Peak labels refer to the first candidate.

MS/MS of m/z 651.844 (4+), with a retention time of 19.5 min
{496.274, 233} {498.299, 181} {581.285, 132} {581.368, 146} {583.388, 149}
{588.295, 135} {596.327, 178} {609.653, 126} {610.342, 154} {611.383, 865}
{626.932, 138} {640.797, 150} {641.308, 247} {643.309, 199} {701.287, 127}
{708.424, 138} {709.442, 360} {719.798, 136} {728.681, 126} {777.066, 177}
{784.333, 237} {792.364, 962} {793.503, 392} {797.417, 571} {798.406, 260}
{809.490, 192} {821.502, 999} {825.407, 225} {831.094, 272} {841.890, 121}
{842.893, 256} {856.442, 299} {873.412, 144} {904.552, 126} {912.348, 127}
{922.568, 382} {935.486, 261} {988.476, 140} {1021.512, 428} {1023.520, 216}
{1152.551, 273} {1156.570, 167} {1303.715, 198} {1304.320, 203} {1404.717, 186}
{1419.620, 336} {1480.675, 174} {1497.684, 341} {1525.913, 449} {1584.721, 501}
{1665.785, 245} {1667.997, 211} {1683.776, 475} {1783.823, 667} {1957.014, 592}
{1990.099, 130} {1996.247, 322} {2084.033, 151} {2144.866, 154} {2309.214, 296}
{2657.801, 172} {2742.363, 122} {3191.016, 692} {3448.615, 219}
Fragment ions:
797.417	y6
1021.512	y8 +SH
1152.551	y9 +M
640.797	y10++ +Q
792.364	y13++ +SSE
841.890	y14++ +V
1783.823	y15 +T
831.094	y21+++
611.383	b5
708.424	b6 +P
821.502	b7 +I
922.568	b8 +T
1665.785	y14-NH3
988.476	y17-H2O++
904.552	b8-H2O
583.388	a5
498.299	VLRE internal
Proposed peptide: IVLREPITVSSEQMSHFRTLNF
Assignment confidence: strong, 90%
PTMs: none
Monoisotopic mass: 2603.3530 Da
Bond coverage: 10 of 21
Protein match: Carbonic anhydrase 2 (Ca2, P00920)
Position in protein: 209-230
Measured neutral mass: 2603.347 Da

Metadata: The sample was sourced from Mus musculus. Data were acquired on peptides that had not been treated with a protease. The peptides were measured on timsTOF Pro.